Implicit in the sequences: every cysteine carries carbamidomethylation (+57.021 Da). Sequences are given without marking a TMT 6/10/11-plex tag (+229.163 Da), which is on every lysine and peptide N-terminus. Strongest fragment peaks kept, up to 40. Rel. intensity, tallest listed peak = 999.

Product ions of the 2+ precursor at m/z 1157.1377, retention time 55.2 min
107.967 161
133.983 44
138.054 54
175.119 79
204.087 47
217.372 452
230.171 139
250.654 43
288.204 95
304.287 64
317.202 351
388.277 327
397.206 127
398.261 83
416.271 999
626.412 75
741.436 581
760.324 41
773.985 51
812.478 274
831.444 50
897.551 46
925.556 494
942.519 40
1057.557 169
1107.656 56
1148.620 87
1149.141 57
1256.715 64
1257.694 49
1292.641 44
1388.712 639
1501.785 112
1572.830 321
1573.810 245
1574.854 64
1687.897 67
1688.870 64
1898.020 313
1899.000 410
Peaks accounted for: 175.119 = y1; 288.204 = y2; 1057.557 = y9; 1388.712 = y12; 1501.785 = y13; 1572.830 = y14; 1898.020 = y17; 317.202 = b1; 416.271 = b2; 626.412 = b4; 741.436 = b5; 812.478 = b6; 925.556 = b7; 1256.715 = b10; 398.261 = b2-H2O; 388.277 = a2; 1148.620 = precursor-NH3++; 397.206 = int(PLDA); 230.171 = cleaved tag
Sequence: SVPLDALPSFPETLAEELR (confidence 0.99)
Formula: C102[13C]4H170N23[15N]O33; Precursor mass error: +6.1 ppm; Bond coverage: 9 of 18; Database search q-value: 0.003; Source protein: Huntingtin-associated protein 1 (Hap1, P54256); Neutral mass: 2312.261 Da

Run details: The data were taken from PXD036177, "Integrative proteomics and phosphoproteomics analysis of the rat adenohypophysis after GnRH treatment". Sample from Rattus norvegicus. Recorded for this sample: material: adenohypophysis; multiplexed conditions: negative control and GnRH (gonadorelin) treated. enzyme=trypsin. MS instrument: Q Exactive HF | fragmentation: HCD.